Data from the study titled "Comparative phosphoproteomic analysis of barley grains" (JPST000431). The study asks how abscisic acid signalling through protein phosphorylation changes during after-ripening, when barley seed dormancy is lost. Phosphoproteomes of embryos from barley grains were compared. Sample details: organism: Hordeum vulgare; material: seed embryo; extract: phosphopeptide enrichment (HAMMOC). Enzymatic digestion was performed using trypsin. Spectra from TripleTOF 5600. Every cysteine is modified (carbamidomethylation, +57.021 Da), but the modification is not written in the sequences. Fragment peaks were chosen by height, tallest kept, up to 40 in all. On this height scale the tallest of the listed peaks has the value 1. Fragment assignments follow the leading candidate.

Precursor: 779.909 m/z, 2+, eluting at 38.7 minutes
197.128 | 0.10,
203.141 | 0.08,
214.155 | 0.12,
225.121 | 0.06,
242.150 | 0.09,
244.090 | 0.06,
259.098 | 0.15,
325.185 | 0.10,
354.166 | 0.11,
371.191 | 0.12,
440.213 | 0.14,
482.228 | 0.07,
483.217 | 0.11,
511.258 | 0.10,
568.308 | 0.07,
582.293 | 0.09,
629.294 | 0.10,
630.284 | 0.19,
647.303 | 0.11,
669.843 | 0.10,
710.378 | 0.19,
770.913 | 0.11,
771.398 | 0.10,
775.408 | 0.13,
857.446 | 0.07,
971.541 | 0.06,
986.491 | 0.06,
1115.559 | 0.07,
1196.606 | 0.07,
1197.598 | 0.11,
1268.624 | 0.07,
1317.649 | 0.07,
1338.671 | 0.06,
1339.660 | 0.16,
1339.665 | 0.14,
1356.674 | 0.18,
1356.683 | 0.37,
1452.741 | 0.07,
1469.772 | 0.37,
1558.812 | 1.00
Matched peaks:
parent 1558.812
b(13) 1469.772
b(12) 1356.683
b(5)-NH3 630.284
b(12)-NH3 1339.660
internal PVQD 440.213
b(6) 775.408
a(2) 214.155
b(3) 371.191
b(10)-NH3 1197.598
parent-H2O(2+) 770.913
b(5) 647.303
b(4)-NH3 483.217
b(3)-NH3 354.166
internal PV 197.128
b(5)-H2O 629.294
b(12)-H2O(2+) 669.843
parent-NH3(2+) 771.398
internal PVQ 325.185
b(2) 242.150
internal PVQDAA 582.293
y(2) 203.141
y(12) 1317.649
b(13)-NH3 1452.741
b(11)-NH3 1268.624
b(10)-H2O 1196.606
b(4)-H2O 482.228
b(12)-H2O 1338.671
b(2)-NH3 225.121
Peptide: QLEEFKPVQDAAIA
Match probability: 0.90
Modified residues: none
Formula: C70H111N17O23
Calculated mass: 1557.8039 Da
Intensity explained: 79%
Precursor neutral mass: 1557.803 Da
Residues whose order the peaks leave open: Q1-L2, E4-F5, P7-A12